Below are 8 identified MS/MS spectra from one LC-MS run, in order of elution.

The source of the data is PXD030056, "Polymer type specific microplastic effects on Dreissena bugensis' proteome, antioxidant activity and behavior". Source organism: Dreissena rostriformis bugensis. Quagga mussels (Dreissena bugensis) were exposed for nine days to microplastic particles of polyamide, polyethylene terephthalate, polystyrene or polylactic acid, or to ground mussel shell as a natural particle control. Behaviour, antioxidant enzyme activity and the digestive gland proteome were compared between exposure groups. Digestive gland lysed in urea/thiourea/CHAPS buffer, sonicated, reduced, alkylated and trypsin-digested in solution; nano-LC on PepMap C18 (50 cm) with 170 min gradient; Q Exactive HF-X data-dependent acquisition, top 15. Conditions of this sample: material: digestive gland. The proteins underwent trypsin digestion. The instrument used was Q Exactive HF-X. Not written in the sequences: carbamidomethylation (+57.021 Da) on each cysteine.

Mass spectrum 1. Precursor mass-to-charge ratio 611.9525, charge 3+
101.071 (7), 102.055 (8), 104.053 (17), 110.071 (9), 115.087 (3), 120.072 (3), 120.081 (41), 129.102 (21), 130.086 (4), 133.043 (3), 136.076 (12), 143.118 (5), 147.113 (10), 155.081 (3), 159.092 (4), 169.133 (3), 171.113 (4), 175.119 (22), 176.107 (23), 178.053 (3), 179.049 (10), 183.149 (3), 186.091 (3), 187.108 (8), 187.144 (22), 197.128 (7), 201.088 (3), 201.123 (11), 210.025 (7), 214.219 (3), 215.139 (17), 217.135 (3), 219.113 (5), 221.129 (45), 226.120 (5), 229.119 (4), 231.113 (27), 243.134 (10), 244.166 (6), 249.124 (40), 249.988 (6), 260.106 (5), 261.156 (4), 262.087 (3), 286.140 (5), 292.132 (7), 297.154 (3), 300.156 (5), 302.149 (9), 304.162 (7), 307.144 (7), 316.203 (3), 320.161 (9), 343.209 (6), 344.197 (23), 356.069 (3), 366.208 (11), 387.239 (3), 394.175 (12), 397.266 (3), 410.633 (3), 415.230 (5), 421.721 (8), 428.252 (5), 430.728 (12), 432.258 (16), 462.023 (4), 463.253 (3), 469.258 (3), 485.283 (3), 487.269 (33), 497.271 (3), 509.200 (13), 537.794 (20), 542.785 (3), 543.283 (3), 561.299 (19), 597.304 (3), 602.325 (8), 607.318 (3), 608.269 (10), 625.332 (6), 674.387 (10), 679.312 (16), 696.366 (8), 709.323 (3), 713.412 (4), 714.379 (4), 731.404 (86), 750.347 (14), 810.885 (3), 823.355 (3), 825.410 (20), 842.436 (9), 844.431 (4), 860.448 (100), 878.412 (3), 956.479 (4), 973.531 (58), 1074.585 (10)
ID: VPQATQAEMQAAVDSCK
Posterior probability: 90%
Other candidates: nothing close
Modifications: only the fixed ones
Elemental formula: C74H124N22O28S2
Calculated mass: 1832.8397 Da
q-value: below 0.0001
Precursor neutral mass: 1832.836 Da
Peak identities:
| m/z | ion |
|---|---|
| 101.071 | imm Q |
| 102.055 | imm E |
| 104.053 | imm M |
| 129.102 | y1-H2O |
| 130.086 | y1-NH3 |
| 133.043 | imm C(cam) |
| 147.113 | y1 |
| 169.133 | a2 |
| 197.128 | b2 |
| 307.144 | y2 |
| 394.175 | y3 |
| 497.271 | b5 |
| 509.200 | y4 |
| 607.318 | b6-H2O |
| 608.269 | y5 |
| 625.332 | b6 |
| 679.312 | y6 |
| 696.366 | b7 |
| 750.347 | y7 |
| 825.410 | b8 |
| 878.412 | y8 |
Likely co-fragmented peptide: FTIEGLEKER (2+), giving y1 175.119, b2 249.124, y2 304.162, y3 432.258, y4 561.299, y5 674.387, y6 731.404, y7 860.448, y8 973.531, y9 1074.585

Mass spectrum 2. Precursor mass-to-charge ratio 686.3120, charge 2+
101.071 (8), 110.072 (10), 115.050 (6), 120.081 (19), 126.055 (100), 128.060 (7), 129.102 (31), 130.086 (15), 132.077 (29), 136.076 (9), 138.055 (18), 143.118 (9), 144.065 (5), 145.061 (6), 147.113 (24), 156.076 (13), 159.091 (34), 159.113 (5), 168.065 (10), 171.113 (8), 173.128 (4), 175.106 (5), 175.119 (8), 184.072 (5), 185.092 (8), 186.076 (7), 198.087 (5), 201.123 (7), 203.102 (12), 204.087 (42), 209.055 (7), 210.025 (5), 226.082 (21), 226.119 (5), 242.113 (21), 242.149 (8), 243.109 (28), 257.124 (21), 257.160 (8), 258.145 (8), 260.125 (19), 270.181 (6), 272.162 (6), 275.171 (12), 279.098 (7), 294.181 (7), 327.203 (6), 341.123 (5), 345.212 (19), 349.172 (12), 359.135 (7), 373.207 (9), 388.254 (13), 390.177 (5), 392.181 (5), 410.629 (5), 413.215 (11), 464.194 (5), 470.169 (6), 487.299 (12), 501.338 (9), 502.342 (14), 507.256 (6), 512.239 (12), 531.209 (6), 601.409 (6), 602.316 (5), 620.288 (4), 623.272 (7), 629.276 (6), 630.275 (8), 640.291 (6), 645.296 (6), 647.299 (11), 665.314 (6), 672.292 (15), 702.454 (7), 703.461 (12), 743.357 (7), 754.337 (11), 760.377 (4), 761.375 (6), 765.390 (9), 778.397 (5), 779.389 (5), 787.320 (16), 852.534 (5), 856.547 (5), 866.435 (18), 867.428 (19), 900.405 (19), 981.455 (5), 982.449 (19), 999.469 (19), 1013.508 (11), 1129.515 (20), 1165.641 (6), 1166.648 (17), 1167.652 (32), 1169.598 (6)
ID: NQFDLNQYSDK
Posterior probability: 99%
Other candidates: nothing close
Modifications: none
Elemental formula: C59H86N16O22
Calculated mass: 1370.6103 Da
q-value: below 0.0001
Precursor neutral mass: 1370.609 Da
Peak identities:
| m/z | ion |
|---|---|
| 101.071 | imm Q |
| 120.081 | imm F |
| 129.102 | y1-H2O |
| 130.086 | y1-NH3 |
| 136.076 | imm Y |
| 147.113 | y1 |
| 226.082 | b2-NH3 |
| 243.109 | b2 |
| 349.172 | y3 |
| 390.177 | b3 |
| 512.239 | y4 |
| 620.288 | y10-H2O^2 |
| 623.272 | y5-NH3 |
| 640.291 | y5 |
| 754.337 | y6 |
| 867.428 | y7 |
| 982.449 | y8 |
| 1129.515 | y9 |

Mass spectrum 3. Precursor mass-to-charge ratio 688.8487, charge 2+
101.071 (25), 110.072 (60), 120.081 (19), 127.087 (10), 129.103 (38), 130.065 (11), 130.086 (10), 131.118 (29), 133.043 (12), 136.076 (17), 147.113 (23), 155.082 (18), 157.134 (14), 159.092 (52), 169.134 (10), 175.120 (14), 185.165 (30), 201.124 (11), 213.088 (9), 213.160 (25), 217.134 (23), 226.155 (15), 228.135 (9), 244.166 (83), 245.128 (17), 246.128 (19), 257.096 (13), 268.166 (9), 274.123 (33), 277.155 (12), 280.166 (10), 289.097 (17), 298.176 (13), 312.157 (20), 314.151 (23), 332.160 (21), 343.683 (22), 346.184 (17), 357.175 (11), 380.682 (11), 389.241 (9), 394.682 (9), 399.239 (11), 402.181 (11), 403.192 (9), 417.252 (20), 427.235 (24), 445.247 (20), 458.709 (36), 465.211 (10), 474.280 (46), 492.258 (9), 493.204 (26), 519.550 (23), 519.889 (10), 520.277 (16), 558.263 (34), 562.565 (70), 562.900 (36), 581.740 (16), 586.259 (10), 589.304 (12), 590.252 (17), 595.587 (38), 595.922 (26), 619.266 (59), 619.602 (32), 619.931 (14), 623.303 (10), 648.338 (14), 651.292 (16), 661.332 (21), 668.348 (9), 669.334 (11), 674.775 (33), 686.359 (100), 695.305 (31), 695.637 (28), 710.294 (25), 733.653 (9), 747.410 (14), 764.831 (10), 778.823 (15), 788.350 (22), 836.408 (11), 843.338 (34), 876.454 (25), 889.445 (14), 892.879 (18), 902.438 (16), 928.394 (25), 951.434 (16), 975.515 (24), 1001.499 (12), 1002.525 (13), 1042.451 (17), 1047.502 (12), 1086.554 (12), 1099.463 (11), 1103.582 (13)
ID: LCQVEVQMLEK
Posterior probability: 90%
Other candidates: nothing close
Modifications: only the fixed ones
Elemental formula: C58H101N15O19S2
Calculated mass: 1375.6840 Da
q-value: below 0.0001
Precursor neutral mass: 1375.683 Da
Peak identities:
| m/z | ion |
|---|---|
| 101.071 | imm Q |
| 129.103 | y1-H2O |
| 130.086 | y1-NH3 |
| 133.043 | imm C(cam) |
| 147.113 | y1 |
| 246.128 | a2 |
| 274.123 | b2 |
| 389.241 | y3 |
| 402.181 | b3 |
| 520.277 | y4 |
| 623.303 | y10-H2O^2 |
| 648.338 | y5 |
| 747.410 | y6 |
| 876.454 | y7 |
| 975.515 | y8 |
| 1086.554 | y9-NH3 |
| 1103.582 | y9 |

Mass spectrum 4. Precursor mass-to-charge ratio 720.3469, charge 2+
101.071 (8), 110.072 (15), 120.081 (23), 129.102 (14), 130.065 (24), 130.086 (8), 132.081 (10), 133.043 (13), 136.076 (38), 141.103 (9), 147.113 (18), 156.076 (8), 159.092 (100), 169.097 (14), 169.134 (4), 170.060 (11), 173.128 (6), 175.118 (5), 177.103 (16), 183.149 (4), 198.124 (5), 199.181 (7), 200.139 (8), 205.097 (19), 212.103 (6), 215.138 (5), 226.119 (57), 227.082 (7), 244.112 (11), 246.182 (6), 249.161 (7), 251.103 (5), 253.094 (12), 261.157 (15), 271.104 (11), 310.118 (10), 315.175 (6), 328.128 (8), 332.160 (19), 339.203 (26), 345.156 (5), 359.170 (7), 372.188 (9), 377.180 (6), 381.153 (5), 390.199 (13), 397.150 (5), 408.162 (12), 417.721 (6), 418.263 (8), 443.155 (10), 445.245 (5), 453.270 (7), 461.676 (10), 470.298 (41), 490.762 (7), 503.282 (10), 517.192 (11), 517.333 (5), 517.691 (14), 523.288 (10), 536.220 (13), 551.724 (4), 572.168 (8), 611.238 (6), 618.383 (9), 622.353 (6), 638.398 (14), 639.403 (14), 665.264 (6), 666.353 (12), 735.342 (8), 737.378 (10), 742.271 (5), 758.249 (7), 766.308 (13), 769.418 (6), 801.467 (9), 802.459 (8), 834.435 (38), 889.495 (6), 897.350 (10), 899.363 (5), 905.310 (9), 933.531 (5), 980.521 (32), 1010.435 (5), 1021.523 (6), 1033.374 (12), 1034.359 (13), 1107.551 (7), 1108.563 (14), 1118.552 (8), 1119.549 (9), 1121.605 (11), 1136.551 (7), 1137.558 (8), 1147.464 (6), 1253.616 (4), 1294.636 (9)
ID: WGTDPNFVNYVK
Posterior probability: 90%
Other candidates: nothing close
Modifications: none
Elemental formula: C68H94N16O19
Calculated mass: 1438.6881 Da
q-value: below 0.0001
Precursor neutral mass: 1438.679 Da
Peak identities:
| m/z | ion |
|---|---|
| 120.081 | imm F |
| 129.102 | y1-H2O |
| 130.086 | y1-NH3 |
| 136.076 | imm Y |
| 147.113 | y1 |
| 159.092 | imm W |
| 244.112 | b2 |
| 246.182 | y2 |
| 345.156 | b3 |
| 359.170 | int PNF |
| 377.180 | int VNY |
| 490.762 | y8^2 |
| 523.288 | y4 |
| 622.353 | y5 |
| 735.342 | int PNFVNY |
| 769.418 | y6 |
| 980.521 | y8 |
| 1253.616 | y11 |

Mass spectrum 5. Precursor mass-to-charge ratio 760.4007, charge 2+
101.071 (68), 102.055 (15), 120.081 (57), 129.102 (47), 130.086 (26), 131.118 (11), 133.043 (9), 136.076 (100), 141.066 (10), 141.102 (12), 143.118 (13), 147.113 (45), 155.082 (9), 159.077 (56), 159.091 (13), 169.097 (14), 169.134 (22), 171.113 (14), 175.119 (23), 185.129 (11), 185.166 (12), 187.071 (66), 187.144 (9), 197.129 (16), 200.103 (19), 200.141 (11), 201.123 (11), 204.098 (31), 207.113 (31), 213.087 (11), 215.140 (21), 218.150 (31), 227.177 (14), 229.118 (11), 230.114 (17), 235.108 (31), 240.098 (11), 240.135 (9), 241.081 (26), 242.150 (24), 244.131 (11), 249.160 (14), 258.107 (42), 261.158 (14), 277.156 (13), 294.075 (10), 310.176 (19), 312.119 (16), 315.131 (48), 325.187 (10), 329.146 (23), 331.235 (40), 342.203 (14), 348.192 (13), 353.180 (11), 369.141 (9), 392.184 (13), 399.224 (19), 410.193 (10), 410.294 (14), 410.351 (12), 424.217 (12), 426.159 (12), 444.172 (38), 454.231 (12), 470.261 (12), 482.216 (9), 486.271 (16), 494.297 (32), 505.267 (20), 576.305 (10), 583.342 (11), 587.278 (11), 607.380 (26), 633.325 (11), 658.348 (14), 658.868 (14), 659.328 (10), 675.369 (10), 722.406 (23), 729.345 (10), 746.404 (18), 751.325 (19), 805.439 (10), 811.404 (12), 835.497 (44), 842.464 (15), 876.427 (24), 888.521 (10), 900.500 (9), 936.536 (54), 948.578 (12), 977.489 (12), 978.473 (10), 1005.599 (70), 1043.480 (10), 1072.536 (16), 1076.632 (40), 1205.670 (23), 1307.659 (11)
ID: DAQEAGILDLYLAK
Posterior probability: 99%
Other candidates: nothing close
Modifications: none
Elemental formula: C68H110N16O23
Calculated mass: 1518.7930 Da
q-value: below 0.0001
Precursor neutral mass: 1518.787 Da
Peak identities:
| m/z | ion |
|---|---|
| 101.071 | imm Q |
| 102.055 | imm E |
| 129.102 | y1-H2O |
| 130.086 | y1-NH3 |
| 136.076 | imm Y |
| 147.113 | y1 |
| 159.077 | a2 |
| 187.071 | b2 |
| 200.141 | y2-H2O |
| 201.123 | y2-NH3 |
| 218.150 | y2 |
| 240.098 | int EAG-H2O |
| 242.150 | int AGI |
| 258.107 | int EAG |
| 315.131 | b3 |
| 329.146 | int AQE |
| 331.235 | y3 |
| 342.203 | int ILD |
| 348.192 | int YLA |
| 392.184 | int DLY |
| 399.224 | int GILD |
| 426.159 | b4-H2O |
| 444.172 | b4 |
| 494.297 | y4 |
| 505.267 | int LDLY |
| 607.380 | y5 |
| 658.868 | y12-NH3^2 |
| 722.406 | y6 |
| 835.497 | y7 |
| 948.578 | y8 |
| 1005.599 | y9 |
| 1076.632 | y10 |
| 1205.670 | y11 |

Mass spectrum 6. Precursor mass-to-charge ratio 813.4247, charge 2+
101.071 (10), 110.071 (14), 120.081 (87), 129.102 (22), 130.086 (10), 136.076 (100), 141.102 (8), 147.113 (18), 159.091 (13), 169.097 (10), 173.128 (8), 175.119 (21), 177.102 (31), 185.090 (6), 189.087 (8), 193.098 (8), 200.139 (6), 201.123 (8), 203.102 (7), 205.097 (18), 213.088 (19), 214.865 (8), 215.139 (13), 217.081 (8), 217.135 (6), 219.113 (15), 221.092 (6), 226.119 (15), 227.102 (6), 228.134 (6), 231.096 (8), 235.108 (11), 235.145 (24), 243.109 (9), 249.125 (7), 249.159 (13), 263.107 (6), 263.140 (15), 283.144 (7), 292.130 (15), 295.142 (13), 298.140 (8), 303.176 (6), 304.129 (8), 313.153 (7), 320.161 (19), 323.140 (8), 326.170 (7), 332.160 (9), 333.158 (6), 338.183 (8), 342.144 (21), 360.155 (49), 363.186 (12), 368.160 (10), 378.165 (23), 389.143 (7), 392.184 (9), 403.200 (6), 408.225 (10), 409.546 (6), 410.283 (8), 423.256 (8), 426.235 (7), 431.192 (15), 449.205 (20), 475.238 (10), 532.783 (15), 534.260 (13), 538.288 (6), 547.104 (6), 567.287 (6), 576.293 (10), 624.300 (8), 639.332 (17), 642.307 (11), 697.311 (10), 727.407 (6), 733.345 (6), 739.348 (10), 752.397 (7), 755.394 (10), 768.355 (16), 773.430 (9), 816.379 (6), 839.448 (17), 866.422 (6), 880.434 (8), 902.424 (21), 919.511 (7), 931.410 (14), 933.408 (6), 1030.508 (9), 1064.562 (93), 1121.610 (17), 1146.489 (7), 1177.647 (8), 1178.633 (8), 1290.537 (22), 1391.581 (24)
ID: ETFALPQSITDLYK
Posterior probability: 99%
Other candidates: nothing close
Modifications: none
Elemental formula: C75H116N16O24
Calculated mass: 1624.8348 Da
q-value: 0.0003
Precursor neutral mass: 1624.835 Da
Peak identities:
| m/z | ion |
|---|---|
| 101.071 | imm Q |
| 120.081 | imm F |
| 129.102 | y1-H2O |
| 130.086 | y1-NH3 |
| 136.076 | imm Y |
| 147.113 | y1 |
| 203.102 | a2 |
| 213.088 | b2-H2O |
| 231.096 | b2 |
| 320.161 | int TFA |
| 360.155 | b3-H2O |
| 378.165 | b3 |
| 423.256 | y3 |
| 426.235 | int LPQS |
| 431.192 | b4-H2O |
| 449.205 | b4 |
| 532.783 | y9^2 |
| 538.288 | y4 |
| 639.332 | y5 |
| 642.307 | int PQSITD |
| 839.448 | y7 |
| 1064.562 | y9 |
| 1177.647 | y10 |

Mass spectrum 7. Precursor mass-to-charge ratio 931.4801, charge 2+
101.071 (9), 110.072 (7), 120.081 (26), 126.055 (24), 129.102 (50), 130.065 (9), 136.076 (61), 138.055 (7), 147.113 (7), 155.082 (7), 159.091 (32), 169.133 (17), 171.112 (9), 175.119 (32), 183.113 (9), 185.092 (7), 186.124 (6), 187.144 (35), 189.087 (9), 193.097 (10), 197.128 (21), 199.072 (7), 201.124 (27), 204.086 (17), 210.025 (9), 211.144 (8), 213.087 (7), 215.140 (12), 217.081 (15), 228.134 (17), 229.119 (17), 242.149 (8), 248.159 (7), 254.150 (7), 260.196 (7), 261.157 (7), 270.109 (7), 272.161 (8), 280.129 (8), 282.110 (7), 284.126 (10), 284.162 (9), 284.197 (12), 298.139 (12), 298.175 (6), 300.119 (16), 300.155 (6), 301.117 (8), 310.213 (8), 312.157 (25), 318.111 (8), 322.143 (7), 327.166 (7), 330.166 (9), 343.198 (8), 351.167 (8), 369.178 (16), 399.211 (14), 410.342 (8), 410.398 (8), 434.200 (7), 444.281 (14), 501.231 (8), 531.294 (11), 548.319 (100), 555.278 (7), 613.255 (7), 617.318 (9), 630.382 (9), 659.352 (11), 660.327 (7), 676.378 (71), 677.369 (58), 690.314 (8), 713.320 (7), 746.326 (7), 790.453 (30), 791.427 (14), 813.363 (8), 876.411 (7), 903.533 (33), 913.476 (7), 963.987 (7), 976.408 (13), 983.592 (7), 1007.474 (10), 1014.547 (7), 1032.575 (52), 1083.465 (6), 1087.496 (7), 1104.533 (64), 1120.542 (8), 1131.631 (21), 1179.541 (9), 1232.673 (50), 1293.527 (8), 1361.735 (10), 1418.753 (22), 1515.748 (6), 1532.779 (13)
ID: DTINGETVELLEPYLR
Posterior probability: 99%
Other candidates: nothing close
Modifications: none
Elemental formula: C82H132N20O29
Calculated mass: 1860.9469 Da
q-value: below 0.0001
Precursor neutral mass: 1860.946 Da
Peak identities:
| m/z | ion |
|---|---|
| 136.076 | imm Y |
| 175.119 | y1 |
| 189.087 | a2 |
| 199.072 | b2-H2O |
| 217.081 | b2 |
| 301.117 | int NGE |
| 312.157 | b3-H2O |
| 330.166 | b3 |
| 501.231 | b5 |
| 531.294 | y4-NH3 |
| 548.319 | y4 |
| 613.255 | b6-NH3 |
| 659.352 | y5-H2O |
| 660.327 | y5-NH3 |
| 677.369 | y5 |
| 713.320 | b7-H2O |
| 790.453 | y6 |
| 813.363 | b8-NH3 |
| 903.533 | y7 |
| 1014.547 | y8-H2O |
| 1032.575 | y8 |
| 1131.631 | y9 |
| 1232.673 | y10 |
| 1361.735 | y11 |
| 1418.753 | y12 |
| 1515.748 | y13-NH3 |
| 1532.779 | y13 |

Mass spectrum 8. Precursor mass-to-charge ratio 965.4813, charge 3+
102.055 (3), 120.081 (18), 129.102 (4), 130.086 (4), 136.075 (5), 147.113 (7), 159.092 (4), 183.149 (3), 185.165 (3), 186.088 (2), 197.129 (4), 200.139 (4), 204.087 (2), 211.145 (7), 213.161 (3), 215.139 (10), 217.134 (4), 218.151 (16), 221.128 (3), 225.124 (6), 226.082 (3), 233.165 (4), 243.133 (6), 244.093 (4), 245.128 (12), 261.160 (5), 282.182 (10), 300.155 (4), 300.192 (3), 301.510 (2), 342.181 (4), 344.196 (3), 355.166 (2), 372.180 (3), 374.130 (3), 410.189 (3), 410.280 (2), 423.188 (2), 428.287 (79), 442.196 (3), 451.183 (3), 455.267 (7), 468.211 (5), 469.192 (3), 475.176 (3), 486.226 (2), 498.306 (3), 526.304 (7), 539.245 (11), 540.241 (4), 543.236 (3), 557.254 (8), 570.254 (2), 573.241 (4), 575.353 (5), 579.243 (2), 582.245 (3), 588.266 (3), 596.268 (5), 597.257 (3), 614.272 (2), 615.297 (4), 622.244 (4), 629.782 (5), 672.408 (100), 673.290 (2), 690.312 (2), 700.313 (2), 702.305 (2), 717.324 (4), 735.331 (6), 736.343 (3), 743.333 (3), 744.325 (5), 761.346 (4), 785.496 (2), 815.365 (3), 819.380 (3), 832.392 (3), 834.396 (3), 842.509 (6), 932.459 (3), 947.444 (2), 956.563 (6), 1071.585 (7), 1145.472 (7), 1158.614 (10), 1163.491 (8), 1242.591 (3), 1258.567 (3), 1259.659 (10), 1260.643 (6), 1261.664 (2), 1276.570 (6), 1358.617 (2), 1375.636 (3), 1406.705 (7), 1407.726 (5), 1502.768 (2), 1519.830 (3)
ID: ELENAGFADDTLVLFTSDNGIPFPLAK
Posterior probability: 99%
Other candidates: nothing close
Modifications: none
Elemental formula: C132H200N30O43
Calculated mass: 2893.4386 Da
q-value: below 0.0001
Precursor neutral mass: 2893.422 Da
Peak identities:
| m/z | ion |
|---|---|
| 102.055 | a1 |
| 120.081 | imm F |
| 129.102 | y1-H2O |
| 130.086 | y1-NH3 |
| 147.113 | y1 |
| 183.149 | int IP-CO |
| 185.165 | int LV-CO |
| 186.088 | int NA |
| 200.139 | y2-H2O |
| 211.145 | int IP |
| 213.161 | int LV |
| 215.139 | a2 |
| 217.134 | int PF-CO |
| 218.151 | y2 |
| 225.124 | b2-H2O |
| 226.082 | int EN-H2O |
| 233.165 | int LF-CO |
| 243.133 | b2 |
| 244.093 | int EN |
| 245.128 | int PF |
| 261.160 | int LF |
| 282.182 | int PLA |
| 342.181 | int PFP |
| 372.180 | b3 |
| 374.130 | int SDNG |
| 428.287 | y4 |
| 451.183 | int FTSD |
| 455.267 | int IPFP |
| 468.211 | b4-H2O |
| 469.192 | b4-NH3 |
| 486.226 | b4 |
| 526.304 | int PFPLA |
| 539.245 | b5-H2O |
| 557.254 | b5 |
| 575.353 | y5 |
| 596.268 | b6-H2O |
| 597.257 | b6-NH3 |
| 614.272 | b6 |
| 672.408 | y6 |
| 743.333 | b7-H2O |
| 744.325 | b7-NH3 |
| 761.346 | b7 |
| 785.496 | y7 |
| 815.365 | b8-NH3 |
| 832.392 | b8 |
| 842.509 | y8 |
| 956.563 | y9 |
| 1071.585 | y10 |
| 1145.472 | b11-H2O |
| 1158.614 | y11 |
| 1163.491 | b11 |
| 1258.567 | b12-H2O |
| 1259.659 | y12 |
| 1276.570 | b12 |
| 1358.617 | b13-NH3 |
| 1375.636 | b13 |
| 1406.705 | y13 |
| 1502.768 | y14-NH3 |
| 1519.830 | y14 |